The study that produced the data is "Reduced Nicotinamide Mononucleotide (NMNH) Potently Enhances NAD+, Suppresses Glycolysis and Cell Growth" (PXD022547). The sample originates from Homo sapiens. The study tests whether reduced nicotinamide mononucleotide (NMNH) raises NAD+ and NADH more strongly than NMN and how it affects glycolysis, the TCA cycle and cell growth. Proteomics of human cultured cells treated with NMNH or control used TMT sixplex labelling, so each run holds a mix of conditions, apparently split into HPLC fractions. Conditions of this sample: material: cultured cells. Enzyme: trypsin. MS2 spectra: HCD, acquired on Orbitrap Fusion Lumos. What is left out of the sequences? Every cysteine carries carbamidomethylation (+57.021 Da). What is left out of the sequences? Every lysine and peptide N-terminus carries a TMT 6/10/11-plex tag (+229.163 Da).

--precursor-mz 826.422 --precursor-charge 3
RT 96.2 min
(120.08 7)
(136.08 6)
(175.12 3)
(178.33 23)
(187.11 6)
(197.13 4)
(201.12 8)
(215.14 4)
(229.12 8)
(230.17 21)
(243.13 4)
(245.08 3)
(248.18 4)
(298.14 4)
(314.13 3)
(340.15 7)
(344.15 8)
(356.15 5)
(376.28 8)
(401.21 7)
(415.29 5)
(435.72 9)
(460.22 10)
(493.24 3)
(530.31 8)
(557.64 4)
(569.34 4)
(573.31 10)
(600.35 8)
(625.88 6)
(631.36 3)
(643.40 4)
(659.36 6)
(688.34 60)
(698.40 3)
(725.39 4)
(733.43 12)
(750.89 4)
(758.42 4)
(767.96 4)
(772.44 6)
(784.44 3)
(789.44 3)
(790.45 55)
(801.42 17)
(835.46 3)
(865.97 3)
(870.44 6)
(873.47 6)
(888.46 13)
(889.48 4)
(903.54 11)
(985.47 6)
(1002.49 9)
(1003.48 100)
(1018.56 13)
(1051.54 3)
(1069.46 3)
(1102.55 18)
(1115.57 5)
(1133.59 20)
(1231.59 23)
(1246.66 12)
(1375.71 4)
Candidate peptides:
  DDIDLSDVELDDLGKDEL (prob. 99%)
Elemental formula: C100[13C]8H175N21[15N]2O42
Calculated mass: 2476.2474 Da
Explained intensity: 72%
Bond coverage: 14 of 17
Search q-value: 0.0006
Organism: Homo sapiens
Measured neutral mass: 2476.244 Da
Stretches of unproven order: D1-D2, D16-L18
Ion assignments:
(120.08 7) = n/a
(136.08 6) = n/a
(175.12 3) = n/a
(178.33 23) = n/a
(187.11 6) = n/a
(197.13 4) = n/a
(201.12 8) = int LS
(215.14 4) = n/a
(229.12 8) = int DI
(230.17 21) = tag ion
(243.13 4) = y2-H2O
(245.08 3) = int DE
(248.18 4) = n/a
(298.14 4) = n/a
(314.13 3) = n/a
(340.15 7) = n/a
(344.15 8) = int DID
(356.15 5) = n/a
(376.28 8) = n/a
(401.21 7) = n/a
(415.29 5) = int GK
(435.72 9) = n/a
(460.22 10) = b2
(493.24 3) = n/a
(530.31 8) = int GKD
(557.64 4) = n/a
(569.34 4) = n/a
(573.31 10) = b3
(600.35 8) = n/a
(625.88 6) = n/a
(631.36 3) = n/a
(643.40 4) = int DLGK
(659.36 6) = int GKDE
(688.34 60) = b4
(698.40 3) = n/a
(725.39 4) = n/a
(733.43 12) = y4
(750.89 4) = n/a
(758.42 4) = n/a
(767.96 4) = n/a
(772.44 6) = y5-H2O
(784.44 3) = n/a
(789.44 3) = n/a
(790.45 55) = y5
(801.42 17) = b5
(835.46 3) = n/a
(865.97 3) = n/a
(870.44 6) = b6-H2O
(873.47 6) = n/a
(888.46 13) = b6
(889.48 4) = n/a
(903.54 11) = y6
(985.47 6) = b7-H2O
(1002.49 9) = n/a
(1003.48 100) = b7
(1018.56 13) = y7
(1051.54 3) = b15(2+)
(1069.46 3) = n/a
(1102.55 18) = b8
(1115.57 5) = y8-H2O
(1133.59 20) = y8
(1231.59 23) = b9
(1246.66 12) = y9
(1375.71 4) = y10